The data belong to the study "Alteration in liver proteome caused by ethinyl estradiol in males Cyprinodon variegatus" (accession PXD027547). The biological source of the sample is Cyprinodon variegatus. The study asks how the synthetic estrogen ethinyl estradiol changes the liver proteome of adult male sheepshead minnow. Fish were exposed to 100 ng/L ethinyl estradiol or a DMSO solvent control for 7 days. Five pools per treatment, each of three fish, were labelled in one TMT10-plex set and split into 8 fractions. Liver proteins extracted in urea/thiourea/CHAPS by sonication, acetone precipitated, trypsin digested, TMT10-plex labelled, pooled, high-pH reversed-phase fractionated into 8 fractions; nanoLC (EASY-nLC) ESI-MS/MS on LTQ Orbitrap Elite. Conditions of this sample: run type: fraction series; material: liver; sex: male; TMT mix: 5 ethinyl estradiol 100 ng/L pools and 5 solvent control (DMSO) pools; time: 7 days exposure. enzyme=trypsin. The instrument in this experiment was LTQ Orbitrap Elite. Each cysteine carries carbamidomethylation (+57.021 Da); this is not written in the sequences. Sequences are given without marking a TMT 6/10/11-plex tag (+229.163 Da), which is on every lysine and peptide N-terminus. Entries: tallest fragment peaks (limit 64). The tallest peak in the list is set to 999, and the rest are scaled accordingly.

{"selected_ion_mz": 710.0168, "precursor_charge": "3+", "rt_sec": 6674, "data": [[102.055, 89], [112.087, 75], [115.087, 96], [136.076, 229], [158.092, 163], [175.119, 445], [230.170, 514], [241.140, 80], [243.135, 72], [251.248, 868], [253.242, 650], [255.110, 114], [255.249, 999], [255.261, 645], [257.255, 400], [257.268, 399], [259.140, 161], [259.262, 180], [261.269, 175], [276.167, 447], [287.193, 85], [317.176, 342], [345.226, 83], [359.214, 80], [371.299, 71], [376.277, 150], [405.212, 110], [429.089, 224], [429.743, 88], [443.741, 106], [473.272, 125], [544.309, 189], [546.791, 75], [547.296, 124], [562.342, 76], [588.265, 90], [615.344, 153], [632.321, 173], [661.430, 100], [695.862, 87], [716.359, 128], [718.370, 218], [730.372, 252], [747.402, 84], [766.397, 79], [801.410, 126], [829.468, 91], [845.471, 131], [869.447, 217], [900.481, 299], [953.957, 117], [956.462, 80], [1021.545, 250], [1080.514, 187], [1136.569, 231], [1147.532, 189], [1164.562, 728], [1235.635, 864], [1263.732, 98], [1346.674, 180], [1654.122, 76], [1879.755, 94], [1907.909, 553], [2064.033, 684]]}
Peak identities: 175.119: y1, 276.167: y2, 405.212: y3, 718.370: y6, 287.193: b1, 473.272: b2, 544.309: b3, 615.344: b4, 730.372: b5, 443.741: b6²⁺, 1164.562: b8, 632.321: b9²⁺, 158.092: y1-NH3, 259.140: y2-NH3, 801.410: y7-CH4SO, 900.481: y8-CH4SO, 869.447: b6-NH3, 1147.532: b8-NH3, 1346.674: b10-CH4SO, 1136.569: a8, 102.055: imm. E, 112.087: imm. R-NH3, 136.076: imm. Y, 230.170: tag ion
Potential peptides:
1) GWAADRYDVM(ox)ALEETR (prob. 99%)
Elemental formula: C89[13C]4H143N24[15N]O30S | Calculated mass: 2127.0258 Da | Precursor error: +1.3 ppm | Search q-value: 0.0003 | Precursor neutral mass: 2127.029 Da